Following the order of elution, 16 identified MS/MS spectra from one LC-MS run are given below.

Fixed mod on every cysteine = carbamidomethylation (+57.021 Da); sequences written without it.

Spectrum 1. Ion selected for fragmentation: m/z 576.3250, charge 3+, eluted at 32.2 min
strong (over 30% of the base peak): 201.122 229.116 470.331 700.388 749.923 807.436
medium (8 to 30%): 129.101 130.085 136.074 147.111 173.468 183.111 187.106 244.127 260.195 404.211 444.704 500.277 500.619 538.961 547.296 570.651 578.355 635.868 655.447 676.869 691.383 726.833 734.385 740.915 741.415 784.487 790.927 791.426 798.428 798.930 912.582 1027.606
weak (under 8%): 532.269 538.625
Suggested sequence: LDVEDKDKEGKPLLK (confident, 99%)
Calculated mass: 1725.9513 Da; Cleavages seen: 12 of 14; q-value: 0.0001; Order taken from the database: G10-K11, P12-L13
Fragment annotation: {"129.101": "y1-H2O", "130.085": "y1-NH3", "147.111": "y1", "201.122": "a2", "229.116": "b2", "244.127": "internal DK", "260.195": "y2", "470.331": "y4", "538.625": "y14 3+", "538.961": "y14 3+ isotope", "570.651": "p-NH3 3+", "578.355": "y10 2+", "635.868": "y11 2+", "655.447": "y6", "691.383": "y12-H2O 2+", "700.388": "y12 2+", "734.385": "b13 2+", "740.915": "y13-H2O 2+", "741.415": "y13-NH3 2+", "749.923": "y13 2+", "784.487": "y7", "790.927": "b14 2+", "791.426": "b14 2+ isotope", "798.428": "y14-H2O 2+", "798.930": "y14-NH3 2+", "807.436": "y14 2+", "912.582": "y8", "1027.606": "y9"}

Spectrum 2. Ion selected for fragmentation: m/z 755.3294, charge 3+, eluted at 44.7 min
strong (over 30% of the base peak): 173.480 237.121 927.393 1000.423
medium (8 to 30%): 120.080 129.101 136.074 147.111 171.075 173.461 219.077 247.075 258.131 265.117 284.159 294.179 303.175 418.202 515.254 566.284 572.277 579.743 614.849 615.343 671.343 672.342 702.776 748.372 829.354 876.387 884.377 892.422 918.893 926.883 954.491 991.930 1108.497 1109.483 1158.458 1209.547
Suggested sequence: TYFSCTSAHTSTGDGNAMVTR (probable, 90%)
Calculated mass: 2262.9634 Da; Cleavages seen: 4 of 20; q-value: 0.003; Order taken from the database: T1-Y2, F3-H9, S11-D14, G15-R21
Fragment annotation: {"120.080": "imm. F", "136.074": "imm. Y", "237.121": "a2", "265.117": "b2", "748.372": "y7", "1000.423": "y19 2+", "1108.497": "y11", "1209.547": "y12"}

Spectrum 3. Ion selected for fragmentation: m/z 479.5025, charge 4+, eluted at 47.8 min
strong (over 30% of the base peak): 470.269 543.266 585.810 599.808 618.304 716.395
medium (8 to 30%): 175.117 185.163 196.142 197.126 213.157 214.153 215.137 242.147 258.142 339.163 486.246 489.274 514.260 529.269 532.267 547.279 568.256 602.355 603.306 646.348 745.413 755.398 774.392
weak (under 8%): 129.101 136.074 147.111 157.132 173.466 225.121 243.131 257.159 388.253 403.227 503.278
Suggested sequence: SRVEVERDNLVDDLQK (probable, 90%)
Calculated mass: 1913.9807 Da; Cleavages seen: 7 of 15; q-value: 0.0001; Order taken from the database: S1-D8, L14-Q15
Fragment annotation: {"129.101": "y1-H2O", "147.111": "y1", "257.159": "y2-H2O", "258.142": "y2-NH3", "388.253": "y3", "486.246": "b8 2+", "503.278": "y4", "514.260": "internal EVER", "543.266": "b9 2+", "599.808": "b10 2+", "618.304": "y5"}

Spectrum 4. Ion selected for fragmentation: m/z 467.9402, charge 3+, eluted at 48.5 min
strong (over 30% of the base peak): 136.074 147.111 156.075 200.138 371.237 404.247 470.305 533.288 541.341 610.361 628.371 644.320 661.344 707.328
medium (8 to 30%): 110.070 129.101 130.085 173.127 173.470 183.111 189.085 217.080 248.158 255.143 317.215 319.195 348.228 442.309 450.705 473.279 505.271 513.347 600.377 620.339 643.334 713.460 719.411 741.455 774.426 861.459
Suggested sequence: RLTVASLQESGLK (confident, 99%)
Calculated mass: 1400.7987 Da; Cleavages seen: 9 of 12; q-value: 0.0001; Order taken from the database: R1-T3, G11-L12
Fragment annotation: {"129.101": "y1-H2O", "130.085": "y1-NH3", "147.111": "y1", "189.085": "internal ES-CO", "217.080": "internal ES", "317.215": "y3", "371.237": "b3", "404.247": "y4", "442.309": "a4", "470.305": "b4", "513.347": "a5", "533.288": "y5", "541.341": "b5", "600.377": "a6", "610.361": "b6-H2O", "628.371": "b6", "643.334": "y6-H2O", "644.320": "y6-NH3", "661.344": "y6", "713.460": "a7", "741.455": "b7", "774.426": "y7", "861.459": "y8"}

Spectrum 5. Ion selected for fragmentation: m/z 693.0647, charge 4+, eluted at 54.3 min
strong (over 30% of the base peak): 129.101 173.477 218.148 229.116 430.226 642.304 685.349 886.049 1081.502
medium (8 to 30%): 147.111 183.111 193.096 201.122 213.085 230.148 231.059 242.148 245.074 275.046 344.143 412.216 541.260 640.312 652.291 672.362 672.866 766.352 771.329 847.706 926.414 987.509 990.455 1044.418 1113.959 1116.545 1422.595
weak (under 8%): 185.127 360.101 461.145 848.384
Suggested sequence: IDDETDTKPEDWDKPENVPDPDAK (probable, 90%)
Calculated mass: 2768.2301 Da; Cleavages seen: 11 of 23; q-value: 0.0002; Order taken from the database: T5-T7, P9-K14, P15-V18, P19-D20, P21-D22
Fragment annotation: {"129.101": "y1-H2O", "147.111": "y1", "201.122": "a2", "213.085": "internal PD", "218.148": "y2", "229.116": "b2", "230.148": "internal TK", "231.059": "internal DD", "245.074": "internal DE", "344.143": "b3", "360.101": "internal DDE", "412.216": "y4-H2O", "430.226": "y4", "461.145": "internal DDET", "541.260": "y10 2+", "642.304": "y6", "652.291": "internal PENVPD", "766.352": "y20 3+", "771.329": "internal PEDWDK", "847.706": "y22 3+", "886.049": "y23 3+", "926.414": "y16 2+", "990.455": "y17 2+", "1081.502": "y10"}

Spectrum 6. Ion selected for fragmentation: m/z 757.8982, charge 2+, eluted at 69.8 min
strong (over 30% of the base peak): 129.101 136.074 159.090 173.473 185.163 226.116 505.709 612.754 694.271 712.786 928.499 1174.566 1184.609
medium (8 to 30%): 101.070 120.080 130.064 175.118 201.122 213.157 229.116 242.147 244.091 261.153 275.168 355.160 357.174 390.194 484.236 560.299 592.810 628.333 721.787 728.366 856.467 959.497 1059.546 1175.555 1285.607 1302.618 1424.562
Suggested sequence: VLQDMGLPTGLDQK (confident, 99%)
Calculated mass: 1513.7810 Da; Cleavages seen: 7 of 13; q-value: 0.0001; Order taken from the database: V1-L2, G6-T9, G10-L11, Q13-K14
Fragment annotation: {"101.070": "imm. Q", "129.101": "y1-H2O", "185.163": "a2", "213.157": "b2", "275.168": "y2", "357.174": "internal LQD", "390.194": "y3", "484.236": "internal PTGLD", "560.299": "y5", "928.499": "y9", "1059.546": "y10", "1174.566": "y11", "1285.607": "y12-NH3", "1302.618": "y12"}

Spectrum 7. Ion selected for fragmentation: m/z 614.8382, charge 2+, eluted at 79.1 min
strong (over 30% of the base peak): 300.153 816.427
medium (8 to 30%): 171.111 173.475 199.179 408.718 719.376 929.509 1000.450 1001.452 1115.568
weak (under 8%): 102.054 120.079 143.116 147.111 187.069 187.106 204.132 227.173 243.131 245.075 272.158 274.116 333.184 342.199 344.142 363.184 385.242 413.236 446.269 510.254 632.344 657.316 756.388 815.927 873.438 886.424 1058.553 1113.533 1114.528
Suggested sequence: LGELPSWLGTR (confident, 99%)
Calculated mass: 1227.6612 Da; Cleavages seen: 8 of 10; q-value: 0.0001; Taxon: Labeo rohita; Order taken from the database: G9-R11
Fragment annotation: {"102.054": "imm. E", "143.116": "a2", "171.111": "b2", "187.069": "internal GE", "243.131": "internal EL", "272.158": "a3", "274.116": "internal SW", "300.153": "b3", "333.184": "y3", "385.242": "a4", "408.718": "y7 2+", "413.236": "b4", "446.269": "y4", "632.344": "y5", "719.376": "y6", "816.427": "y7", "929.509": "y8", "1058.553": "y9", "1115.568": "y10"}

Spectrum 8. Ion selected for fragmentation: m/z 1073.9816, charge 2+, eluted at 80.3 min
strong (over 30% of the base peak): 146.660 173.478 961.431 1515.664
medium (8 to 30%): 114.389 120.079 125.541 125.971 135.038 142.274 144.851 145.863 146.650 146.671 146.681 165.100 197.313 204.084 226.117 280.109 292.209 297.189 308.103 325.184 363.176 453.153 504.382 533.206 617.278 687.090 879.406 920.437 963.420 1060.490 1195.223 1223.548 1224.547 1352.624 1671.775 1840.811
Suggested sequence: FCPAGVYEYVPVETGDGMR (probable, 90%)
Calculated mass: 2145.9500 Da; Cleavages seen: 9 of 18; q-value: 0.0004; Taxon: Labeo rohita; Order taken from the database: F1-C2, P3-A4, P11-D16, G17-R19
Fragment annotation: {"120.079": "imm. F", "226.117": "internal PAG", "280.109": "a2", "308.103": "b2", "325.184": "internal PAGV", "363.176": "y3", "533.206": "b5", "920.437": "y17 2+", "961.431": "y9", "1060.490": "y10", "1223.548": "y11", "1352.624": "y12", "1515.664": "y13", "1671.775": "y15"}

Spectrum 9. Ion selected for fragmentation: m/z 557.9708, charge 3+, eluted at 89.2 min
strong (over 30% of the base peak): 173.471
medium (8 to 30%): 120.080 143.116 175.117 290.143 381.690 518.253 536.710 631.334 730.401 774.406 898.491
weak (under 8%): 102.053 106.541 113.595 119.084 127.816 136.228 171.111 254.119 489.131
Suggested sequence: AVFVDLEPAVIDEVR (probable, 90%)
Calculated mass: 1670.8879 Da; Cleavages seen: 6 of 14; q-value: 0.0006; Order taken from the database: A1-V2, F3-E7, P8-A9, D12-V14
Fragment annotation: {"102.053": "imm. E", "120.080": "imm. F", "143.116": "a2", "171.111": "b2", "175.117": "y1", "518.253": "y4", "631.334": "y5", "730.401": "y6", "898.491": "y8"}

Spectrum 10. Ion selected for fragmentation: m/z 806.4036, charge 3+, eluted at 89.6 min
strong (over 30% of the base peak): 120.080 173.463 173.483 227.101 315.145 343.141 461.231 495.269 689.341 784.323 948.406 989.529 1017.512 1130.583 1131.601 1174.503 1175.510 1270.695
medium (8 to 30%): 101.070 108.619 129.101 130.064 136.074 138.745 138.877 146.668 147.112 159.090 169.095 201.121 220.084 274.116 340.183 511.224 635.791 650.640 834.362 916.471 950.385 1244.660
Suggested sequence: ERENASFNPEILTNILDGGAEK (probable, 90%)
Calculated mass: 2416.1870 Da; Cleavages seen: 8 of 21; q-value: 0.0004; Order taken from the database: E1-F7, P9-E10, N14-I15, L16-D17, G18-E21
Fragment annotation: {"120.080": "imm. F", "129.101": "y1-H2O", "147.112": "y1", "340.183": "internal PEI", "461.231": "y5", "511.224": "b4-H2O", "689.341": "y7", "834.362": "b7", "916.471": "y9", "948.406": "b8", "1017.512": "y10", "1174.503": "b10"}

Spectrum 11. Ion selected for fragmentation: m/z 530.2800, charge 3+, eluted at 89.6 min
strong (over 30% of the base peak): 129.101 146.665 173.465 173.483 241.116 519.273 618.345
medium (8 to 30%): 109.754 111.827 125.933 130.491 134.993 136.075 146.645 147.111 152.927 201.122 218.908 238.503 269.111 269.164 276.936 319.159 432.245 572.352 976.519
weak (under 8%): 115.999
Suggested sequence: SDPSILGGMIVSIGDK (probable, 90%)
Calculated mass: 1587.8178 Da; Cleavages seen: 6 of 15; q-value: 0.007; Taxon: Labeo rohita; Order taken from the database: S1-L6, G7-I10, G14-D15
Fragment annotation: {"129.101": "y1-H2O", "147.111": "y1", "319.159": "y3", "432.245": "y4", "519.273": "y5", "618.345": "y6", "976.519": "y10"}

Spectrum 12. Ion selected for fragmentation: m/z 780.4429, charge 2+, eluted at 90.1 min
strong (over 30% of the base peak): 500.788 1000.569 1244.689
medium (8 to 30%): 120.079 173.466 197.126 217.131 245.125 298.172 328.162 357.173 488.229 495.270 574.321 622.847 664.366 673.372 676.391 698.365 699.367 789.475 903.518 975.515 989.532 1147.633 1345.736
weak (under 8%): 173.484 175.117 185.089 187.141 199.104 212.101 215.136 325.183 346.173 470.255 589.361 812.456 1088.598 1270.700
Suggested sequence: ITTPFPNLSSLTLR (confident, 99%)
Calculated mass: 1558.8719 Da; Cleavages seen: 9 of 13; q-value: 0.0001; Order taken from the database: I1-T2, S10-L13
Fragment annotation: {"120.079": "imm. F", "175.117": "y1", "187.141": "a2", "197.126": "b2-H2O", "199.104": "internal TP", "212.101": "internal PN", "215.136": "b2", "217.131": "internal PF-CO", "245.125": "internal PF", "298.172": "b3-H2O", "325.183": "internal PNL", "328.162": "internal TPF-H2O", "346.173": "internal TPF", "500.788": "y9 2+", "574.321": "y10 2+", "589.361": "y5", "622.847": "y11 2+", "664.366": "y12-H2O 2+", "673.372": "y12 2+", "676.391": "y6", "789.475": "y7", "903.518": "y8", "1000.569": "y9", "1147.633": "y10", "1244.689": "y11", "1345.736": "y12"}
Probable co-eluting peptide: LDQLIYIPLPDEK (2+), giving b3 357.173, b4 470.255, y4 488.229, y6 698.365

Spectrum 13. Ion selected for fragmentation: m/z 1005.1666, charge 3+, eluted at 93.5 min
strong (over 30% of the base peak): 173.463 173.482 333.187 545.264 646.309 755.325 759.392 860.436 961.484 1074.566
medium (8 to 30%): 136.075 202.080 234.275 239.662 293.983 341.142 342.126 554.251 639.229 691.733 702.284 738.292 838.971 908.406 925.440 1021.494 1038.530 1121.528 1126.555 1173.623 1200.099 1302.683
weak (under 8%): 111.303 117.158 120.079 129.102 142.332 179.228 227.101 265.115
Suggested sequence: SNPENNVGLITLANNCEVLTTLTPDTGR (probable, 90%)
Calculated mass: 3012.4822 Da; Cleavages seen: 12 of 27; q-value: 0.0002; Order taken from the database: S1-N2, P3-V7, G8-L9, I10-C16, P24-D25, T26-R28
Fragment annotation: {"202.080": "b2", "227.101": "internal PE", "333.187": "y3", "341.142": "internal NPE", "545.264": "y5", "554.251": "internal PENNV", "639.229": "b6-NH3", "646.309": "y6", "738.292": "b7-NH3", "755.325": "b7", "759.392": "y7", "860.436": "y8", "908.406": "b9-NH3", "925.440": "b9", "961.484": "y9", "1021.494": "b10-NH3", "1074.566": "y10", "1173.623": "y11", "1302.683": "y12"}

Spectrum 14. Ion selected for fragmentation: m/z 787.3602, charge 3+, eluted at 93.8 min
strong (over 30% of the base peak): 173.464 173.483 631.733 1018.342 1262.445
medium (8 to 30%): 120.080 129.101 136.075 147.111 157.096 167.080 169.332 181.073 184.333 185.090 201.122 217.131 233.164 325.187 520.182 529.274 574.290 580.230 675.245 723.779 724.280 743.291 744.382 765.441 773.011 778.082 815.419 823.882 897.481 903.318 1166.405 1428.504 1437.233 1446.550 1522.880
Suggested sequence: FLQNALGAVPSPFDCYMCNR (probable, 90%)
Calculated mass: 2359.0548 Da; Cleavages seen: 10 of 19; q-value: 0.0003; Order taken from the database: F1-A5, L6-G7, P12-F13, M17-R20
Fragment annotation: {"120.080": "imm. F", "136.075": "imm. Y", "233.164": "a2", "325.187": "internal GAVP", "520.182": "internal PFDC", "574.290": "b5", "580.230": "y4", "631.733": "y9 2+", "675.245": "y10 2+", "723.779": "y11 2+", "724.280": "y11 2+ isotope", "743.291": "y5", "744.382": "b7", "815.419": "b8", "897.481": "b9-NH3", "903.318": "y6", "1018.342": "y7", "1262.445": "y9", "1446.550": "y11"}

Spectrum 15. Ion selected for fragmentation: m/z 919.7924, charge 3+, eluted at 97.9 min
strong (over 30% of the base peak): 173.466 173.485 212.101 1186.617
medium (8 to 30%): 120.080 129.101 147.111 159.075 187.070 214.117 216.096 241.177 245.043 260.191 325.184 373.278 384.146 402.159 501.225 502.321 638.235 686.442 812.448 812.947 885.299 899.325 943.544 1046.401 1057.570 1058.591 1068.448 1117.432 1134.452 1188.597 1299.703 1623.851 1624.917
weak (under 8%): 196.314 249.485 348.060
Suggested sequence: DATNVGDEGGFAPNILENQEALELLK (probable, 90%)
Calculated mass: 2756.3505 Da; Cleavages seen: 13 of 25; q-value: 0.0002; Order taken from the database: D1-A2, T3-N4, G6-A12, P13-I15, Q19-E20, A21-L22
Fragment annotation: {"120.080": "imm. F", "129.101": "y1-H2O", "147.111": "y1", "159.075": "a2", "187.070": "b2", "212.101": "internal PN", "214.117": "internal NV", "216.096": "internal TN", "260.191": "y2", "325.184": "internal PNI", "373.278": "y3", "384.146": "b4-H2O", "402.159": "b4", "501.225": "b5", "502.321": "y4", "686.442": "y6", "812.448": "y14 2+", "812.947": "y14 2+ isotope", "899.325": "b10-NH3", "943.544": "y8", "1046.401": "b11-NH3", "1057.570": "y9", "1117.432": "b12-NH3", "1134.452": "b12", "1186.617": "y10", "1299.703": "y11", "1623.851": "y14"}

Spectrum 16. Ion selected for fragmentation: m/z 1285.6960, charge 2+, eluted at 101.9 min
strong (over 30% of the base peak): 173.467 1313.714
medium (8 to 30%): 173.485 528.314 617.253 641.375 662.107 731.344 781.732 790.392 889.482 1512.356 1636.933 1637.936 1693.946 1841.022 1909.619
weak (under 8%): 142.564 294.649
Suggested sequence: VMQEEIFGPLLPILTVSGADEAIK (probable, 90%)
Calculated mass: 2569.3713 Da; Cleavages seen: 6 of 23; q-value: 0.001; Order taken from the database: V1-E5, P9-L11, P12-V16, S17-K24
Fragment annotation: {"617.253": "b5", "790.392": "y8", "1313.714": "y13", "1636.933": "y16", "1637.936": "y16 isotope", "1693.946": "y17", "1841.022": "y18"}

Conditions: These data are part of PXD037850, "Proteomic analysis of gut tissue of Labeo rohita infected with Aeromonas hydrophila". Species sampled: Labeo rohita. Sample details: material: intestine tissue; treatment: vehicle (PBS injection); time: 48 hours post infection. Proteins were proteolysed with trypsin. Run on Orbitrap Fusion, fragmented with HCD.